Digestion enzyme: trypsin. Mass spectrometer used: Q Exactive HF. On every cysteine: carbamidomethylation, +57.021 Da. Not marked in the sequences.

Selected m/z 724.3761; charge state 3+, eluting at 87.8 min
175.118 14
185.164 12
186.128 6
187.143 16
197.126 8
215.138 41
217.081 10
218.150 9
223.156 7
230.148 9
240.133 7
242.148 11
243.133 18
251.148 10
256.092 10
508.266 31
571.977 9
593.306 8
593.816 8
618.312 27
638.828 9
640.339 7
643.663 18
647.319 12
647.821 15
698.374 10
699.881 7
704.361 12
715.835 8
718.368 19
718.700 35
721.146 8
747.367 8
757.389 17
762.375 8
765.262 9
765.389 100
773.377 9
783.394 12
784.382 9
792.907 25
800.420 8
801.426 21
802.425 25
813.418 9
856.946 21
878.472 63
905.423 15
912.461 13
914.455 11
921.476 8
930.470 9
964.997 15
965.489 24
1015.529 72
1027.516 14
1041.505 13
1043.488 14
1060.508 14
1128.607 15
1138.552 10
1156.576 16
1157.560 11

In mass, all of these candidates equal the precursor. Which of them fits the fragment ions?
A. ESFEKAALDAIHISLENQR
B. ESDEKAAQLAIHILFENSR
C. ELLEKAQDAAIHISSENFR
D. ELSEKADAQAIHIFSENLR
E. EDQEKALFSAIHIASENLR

Select D (ELSEKADAQAIHIFSENLR). The b and y ions that match come to 3 for A, 10 for B, 3 for C, 18 for D and 2 for E.

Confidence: 0.99
Annotation:
175.118,y1
215.138,a2
217.081,internal SE
223.156,internal IH-CO
243.133,b2
251.148,internal IH
508.266,y8++
618.312,y5
640.339,b6-H2O
643.663,y17+++
647.319,b12++
647.821,b12++ M+1
699.881,y12++
718.368,precursor-H2O+++
718.700,precursor-NH3+++
747.367,y6-H2O
757.389,y13++
765.389,y6
773.377,b7
784.382,y14-NH3++
792.907,y14++
856.946,y15++
878.472,y7
912.461,y16-H2O++
921.476,y16++
964.997,y17++
1015.529,y8
1043.488,b10
1128.607,y9
1138.552,b11-H2O
1156.576,b11